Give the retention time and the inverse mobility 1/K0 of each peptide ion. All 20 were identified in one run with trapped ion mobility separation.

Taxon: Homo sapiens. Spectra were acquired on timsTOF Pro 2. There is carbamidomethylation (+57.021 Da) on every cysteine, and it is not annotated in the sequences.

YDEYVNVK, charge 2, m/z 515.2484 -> 1/K0 0.902, RT 41.9 min
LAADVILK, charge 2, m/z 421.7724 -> 1/K0 0.788, RT 57.2 min
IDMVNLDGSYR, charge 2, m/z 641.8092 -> 1/K0 0.958, RT 63.1 min
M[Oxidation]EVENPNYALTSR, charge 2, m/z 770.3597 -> 1/K0 1.037, RT 47.3 min
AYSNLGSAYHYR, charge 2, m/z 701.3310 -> 1/K0 1.047, RT 40.5 min
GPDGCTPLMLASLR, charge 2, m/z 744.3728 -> 1/K0 1.017, RT 75.6 min
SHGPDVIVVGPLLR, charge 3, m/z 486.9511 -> 1/K0 0.842, RT 71.3 min
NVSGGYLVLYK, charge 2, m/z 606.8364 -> 1/K0 0.973, RT 63.7 min
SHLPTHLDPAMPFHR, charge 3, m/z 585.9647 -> 1/K0 0.891, RT 54.1 min
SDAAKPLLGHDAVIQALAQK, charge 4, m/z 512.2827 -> 1/K0 0.842, RT 65.1 min
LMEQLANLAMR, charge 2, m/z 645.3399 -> 1/K0 0.975, RT 75.4 min
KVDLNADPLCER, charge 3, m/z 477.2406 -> 1/K0 0.781, RT 52.6 min
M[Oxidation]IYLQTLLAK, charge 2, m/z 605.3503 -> 1/K0 0.938, RT 76.5 min
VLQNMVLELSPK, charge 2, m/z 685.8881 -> 1/K0 1.037, RT 75.5 min
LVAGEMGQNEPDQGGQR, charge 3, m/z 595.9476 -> 1/K0 0.888, RT 39.4 min
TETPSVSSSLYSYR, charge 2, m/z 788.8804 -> 1/K0 1.070, RT 58.6 min
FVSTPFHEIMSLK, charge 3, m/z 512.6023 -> 1/K0 0.850, RT 75.1 min
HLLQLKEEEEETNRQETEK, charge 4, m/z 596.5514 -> 1/K0 0.865, RT 37.1 min
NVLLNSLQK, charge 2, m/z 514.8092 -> 1/K0 0.894, RT 55.5 min
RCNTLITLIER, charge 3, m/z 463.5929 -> 1/K0 0.803, RT 63.2 min